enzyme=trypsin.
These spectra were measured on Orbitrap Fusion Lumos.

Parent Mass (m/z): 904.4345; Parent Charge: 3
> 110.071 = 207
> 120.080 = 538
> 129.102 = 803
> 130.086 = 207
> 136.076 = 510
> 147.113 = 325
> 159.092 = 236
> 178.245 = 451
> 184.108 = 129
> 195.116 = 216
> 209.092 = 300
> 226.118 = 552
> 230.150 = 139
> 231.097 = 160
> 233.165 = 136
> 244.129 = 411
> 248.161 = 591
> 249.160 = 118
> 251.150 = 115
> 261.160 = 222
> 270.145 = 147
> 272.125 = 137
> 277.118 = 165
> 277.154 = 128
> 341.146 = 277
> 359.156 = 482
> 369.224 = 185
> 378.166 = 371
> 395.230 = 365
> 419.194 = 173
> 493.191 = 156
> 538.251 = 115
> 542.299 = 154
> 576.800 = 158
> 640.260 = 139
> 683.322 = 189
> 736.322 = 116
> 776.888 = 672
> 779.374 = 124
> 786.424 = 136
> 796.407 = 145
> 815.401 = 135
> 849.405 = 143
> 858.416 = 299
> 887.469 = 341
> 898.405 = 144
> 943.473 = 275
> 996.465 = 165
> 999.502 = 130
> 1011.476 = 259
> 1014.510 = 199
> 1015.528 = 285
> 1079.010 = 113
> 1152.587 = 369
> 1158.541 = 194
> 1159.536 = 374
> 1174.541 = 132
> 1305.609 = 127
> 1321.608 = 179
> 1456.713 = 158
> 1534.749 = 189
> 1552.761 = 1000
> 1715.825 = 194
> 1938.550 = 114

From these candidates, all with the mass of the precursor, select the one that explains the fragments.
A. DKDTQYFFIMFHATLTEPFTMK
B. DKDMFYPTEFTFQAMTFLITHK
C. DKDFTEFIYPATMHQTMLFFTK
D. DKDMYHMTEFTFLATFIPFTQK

C fits best.

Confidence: firm, 99%
What each peak is: 110.071 immonium H | 120.080 immonium F | 129.102 y1-H2O | 130.086 y1-NH3 | 136.076 immonium Y | 147.113 y1 | 226.118 b2-H2O | 230.150 y2-H2O | 231.097 int(TE) | 233.165 int(FI-CO) | 244.129 b2 | 248.161 y2 | 249.160 int(IY-CO) | 261.160 int(FI) | 270.145 int(PAT) | 277.118 int(EF) | 277.154 int(IY) | 341.146 b3-H2O | 359.156 b3 | 378.166 int(FTE) | 395.230 y3 | 493.191 int(DFTE) | 542.299 y4 | 576.800 y9²⁺ | 736.322 b6 | 776.888 y13²⁺ | 786.424 y6 | 849.405 y14-H2O²⁺ | 858.416 y14²⁺ | 887.469 y7 | 996.465 b8 | 1015.528 y8 | 1152.587 y9 | 1159.536 b9 | 1534.749 y13-H2O | 1552.761 y13 | 1715.825 y14